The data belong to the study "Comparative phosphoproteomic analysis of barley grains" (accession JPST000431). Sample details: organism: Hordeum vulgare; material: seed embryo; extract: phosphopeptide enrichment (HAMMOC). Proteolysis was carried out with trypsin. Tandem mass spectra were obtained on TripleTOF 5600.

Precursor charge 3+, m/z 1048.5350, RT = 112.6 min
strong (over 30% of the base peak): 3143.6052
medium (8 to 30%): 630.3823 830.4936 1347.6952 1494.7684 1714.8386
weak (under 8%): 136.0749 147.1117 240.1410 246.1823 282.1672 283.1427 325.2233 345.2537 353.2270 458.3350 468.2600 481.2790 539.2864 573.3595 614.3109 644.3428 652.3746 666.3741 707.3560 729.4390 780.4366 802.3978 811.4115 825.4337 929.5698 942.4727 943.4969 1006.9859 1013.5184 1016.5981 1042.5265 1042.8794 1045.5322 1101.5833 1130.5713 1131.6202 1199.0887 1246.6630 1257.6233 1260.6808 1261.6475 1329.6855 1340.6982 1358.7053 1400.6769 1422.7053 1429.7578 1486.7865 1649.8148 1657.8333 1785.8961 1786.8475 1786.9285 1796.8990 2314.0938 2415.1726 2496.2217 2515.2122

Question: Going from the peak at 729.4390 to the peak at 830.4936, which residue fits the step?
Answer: They sit 101.0546 apart, and that matches threonine (T) (residue mass 101.0477).

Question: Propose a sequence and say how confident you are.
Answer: NGKPAAIQYGTGSIAGYFSEDSVTVGDLVVK - confident

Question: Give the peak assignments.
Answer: 147.1117 is y1, 246.1823 is y2, 345.2537 is y3, 458.3350 is y4, 573.3595 is y5, 630.3823 is y6, 729.4390 is y7, 830.4936 is y8, 929.5698 is y9, 1016.5981 is y10, 1131.6202 is y11, 1260.6808 is y12, 1347.6952 is y13, 1494.7684 is y14, 1657.8333 is y15, 1714.8386 is y16, 1785.8961 is y17, 1422.7053 is y28++, 468.2600 is b5, 539.2864 is b6, 652.3746 is b7, 780.4366 is b8, 943.4969 is b9, 1101.5833 is b11, 1358.7053 is b14, 1429.7578 is b15, 1486.7865 is b16, 1649.8148 is b17, 825.4337 is b17++, 1796.8990 is b18, 942.4727 is b19++, 1006.9859 is b20++, 2314.0938 is b23, 2415.1726 is b24, 1257.6233 is b25++, 1329.6855 is y13-H2O, 1013.5184 is y20-NH3++, 283.1427 is b3-NH3, 614.3109 is b13-H2O++, 1340.6982 is b14-H2O, 1199.0887 is b24-H2O++, 2496.2217 is b25-H2O, 1042.5265 is parent-H2O+++, 1042.8794 is parent-NH3+++, 3143.6052 is parent, 481.2790 is int. PAAIQ, 644.3428 is int. PAAIQY, 136.0749 is Imm-Y

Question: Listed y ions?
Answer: y1, y2, y3, y4, y5, y6, y7, y8, y9, y10, y11, y12, y13, y14, y15, y16, y17 and y28.

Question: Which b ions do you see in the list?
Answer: b5, b6, b7, b8, b9, b11, b14, b15, b16, b17, b18, b19, b20, b23, b24 and b25.